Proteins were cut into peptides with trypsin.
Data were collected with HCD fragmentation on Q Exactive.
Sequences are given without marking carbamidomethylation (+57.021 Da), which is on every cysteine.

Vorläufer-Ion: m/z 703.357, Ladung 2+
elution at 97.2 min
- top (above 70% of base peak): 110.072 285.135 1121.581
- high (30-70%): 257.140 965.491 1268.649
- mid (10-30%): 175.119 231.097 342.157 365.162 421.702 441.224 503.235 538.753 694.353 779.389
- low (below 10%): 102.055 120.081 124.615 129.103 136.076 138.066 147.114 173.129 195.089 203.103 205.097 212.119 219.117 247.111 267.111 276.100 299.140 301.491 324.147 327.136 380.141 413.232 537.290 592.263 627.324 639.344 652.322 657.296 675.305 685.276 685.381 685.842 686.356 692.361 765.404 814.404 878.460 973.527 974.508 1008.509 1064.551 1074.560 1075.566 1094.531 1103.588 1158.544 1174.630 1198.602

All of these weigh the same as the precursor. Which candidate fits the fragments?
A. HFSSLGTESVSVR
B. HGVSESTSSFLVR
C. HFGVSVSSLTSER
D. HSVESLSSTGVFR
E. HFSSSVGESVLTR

Answer: C
Matched b and y ions per candidate: 4 for A, 4 for B, 12 for C, 2 for D and 4 for E.

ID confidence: firm
Peak identities: E immonium at 102.055; H immonium at 110.072; F immonium at 120.081; y1 at 175.119; internal FG at 205.097; a2 at 257.140; b2 at 285.135; b3-H2O at 324.147; b3 at 342.157; a4 at 413.232; b4 at 441.224; b6 at 627.324; y6 at 692.361; parent-H2O^2+ at 694.353; y7 at 779.389; y8 at 878.460; y9 at 965.491; y10 at 1064.551; y11 at 1121.581; y12 at 1268.649